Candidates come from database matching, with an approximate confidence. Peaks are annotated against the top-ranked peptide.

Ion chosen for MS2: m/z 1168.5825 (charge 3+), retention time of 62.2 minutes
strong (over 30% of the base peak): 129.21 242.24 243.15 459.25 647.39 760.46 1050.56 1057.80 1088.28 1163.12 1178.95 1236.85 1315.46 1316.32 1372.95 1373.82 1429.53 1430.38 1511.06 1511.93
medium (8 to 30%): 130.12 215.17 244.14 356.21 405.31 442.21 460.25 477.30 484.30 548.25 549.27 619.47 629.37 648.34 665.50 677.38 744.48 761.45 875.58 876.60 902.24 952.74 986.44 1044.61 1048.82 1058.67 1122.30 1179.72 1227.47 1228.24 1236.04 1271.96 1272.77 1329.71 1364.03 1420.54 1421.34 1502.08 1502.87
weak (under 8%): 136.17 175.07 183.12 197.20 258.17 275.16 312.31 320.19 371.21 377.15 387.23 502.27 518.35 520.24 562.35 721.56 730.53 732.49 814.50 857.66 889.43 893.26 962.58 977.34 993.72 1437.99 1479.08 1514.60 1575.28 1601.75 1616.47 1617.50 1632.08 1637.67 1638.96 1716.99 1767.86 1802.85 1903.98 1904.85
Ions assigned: y17^2 at 1057.80, b2 at 243.15, y23^2 at 1372.95, y26^3 at 1050.56, y22^2 at 1315.46, y24^2 at 1429.53, b5 at 647.39, y19^2 at 1178.95, y25^2 at 1511.06, b19^2 at 1088.28, y3-18 at 459.25, b6 at 760.46, y18^2 at 1122.30, y21^2 at 1271.96, b4 at 484.30, b3 at 356.21, y4 at 548.25, b5 isotope at 648.34, y20^2 at 1236.04, b7 at 875.58, b5-18 at 629.37, y10 at 1329.71, y15^2 at 952.74, b6 isotope at 761.45, y3 at 477.30, a2 at 215.17, y5 at 677.38, y10^2 at 665.50, b7 isotope at 876.60, y4 isotope at 549.27, a5 at 619.47, b25^3 at 986.44, y14^2 at 902.24, b13^2 at 744.48, y6 at 814.50, y2-17 at 258.17, a6 at 732.49, y7 at 977.34, y2 at 275.16, b8 at 962.58, b25^2 at 1479.08, y14 at 1802.85, imm(Y) at 136.17, y15 at 1903.98, y15 isotope at 1904.85
Proposed sequence: LEIKYIDSADLEPITSQEEPVRYHEAW[Oxidation]QK
Match probability: 90%
PTMs: oxidation on W27
Formula: C157H239N39O52
Monoisotopic mass: 3502.7256 Da
Mass error: +0.0 ppm
Explained intensity: 62%
Backbone bonds with an ion: 21 of 28
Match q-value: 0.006
From protein: CTP synthase 1 (CTPS1, P17812)
Precursor neutral mass: 3502.726 Da
Residues whose order the peaks leave open: L1-E2, S16-E19, P20-R22, Q28-K29

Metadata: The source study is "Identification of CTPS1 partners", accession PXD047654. The sample is from Homo sapiens. Recorded for this sample: strain: HEK293T; material: cells; extract: GFP-Trap immunoprecipitate, on-bead tryptic digest. Proteolytic enzyme: trypsin. The mass spectrometer used was Orbitrap Fusion, with HCD as the fragmentation method. Fragment m/z values are accurate only to about 0.5.